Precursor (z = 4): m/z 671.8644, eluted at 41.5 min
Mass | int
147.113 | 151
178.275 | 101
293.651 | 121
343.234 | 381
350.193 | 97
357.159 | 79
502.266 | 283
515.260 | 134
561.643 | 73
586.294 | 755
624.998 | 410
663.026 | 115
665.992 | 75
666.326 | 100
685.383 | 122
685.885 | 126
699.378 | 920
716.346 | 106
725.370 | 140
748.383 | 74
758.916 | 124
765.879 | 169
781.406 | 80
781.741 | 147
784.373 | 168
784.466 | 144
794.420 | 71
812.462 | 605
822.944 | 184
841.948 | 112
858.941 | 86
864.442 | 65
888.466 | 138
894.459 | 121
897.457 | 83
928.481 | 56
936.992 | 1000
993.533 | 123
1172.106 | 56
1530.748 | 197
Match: RETQAILPMQFHSFDRSVVVPVK (prob. 99%)
Molecular formula: C121H194N34O33S
Monoisotopic mass: 2683.4268 Da
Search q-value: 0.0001
Taxon: Homo sapiens
Measured neutral mass: 2683.428 Da
Marked peaks: 936.992 y(16)^2+ | 699.378 b(6) | 586.294 b(5) | 812.462 b(7) | 624.998 y(16)^3+ | 343.234 y(3) | 822.944 y(14)^2+ | 147.113 y(1) | 781.741 b(20)^3+ 13C | 784.466 a(7) | 888.466 y(15)^2+ | 515.260 b(4) | 685.885 y(12)^2+ 13C | 758.916 y(13)^2+ | 993.533 y(17)^2+ | 685.383 y(12)^2+ | 293.651 b(5)^2+ | 350.193 b(6)^2+ | 781.406 b(20)^3+ | 357.159 int(PMQ) | 748.383 b(19)^3+ | 928.481 y(16)-NH3^2+

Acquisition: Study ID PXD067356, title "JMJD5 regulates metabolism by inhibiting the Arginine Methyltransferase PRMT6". Species listed for the study: Homo sapiens and Mus musculus. Proteolytic enzyme: trypsin. MS2 spectra: HCD, acquired on Orbitrap Fusion Lumos.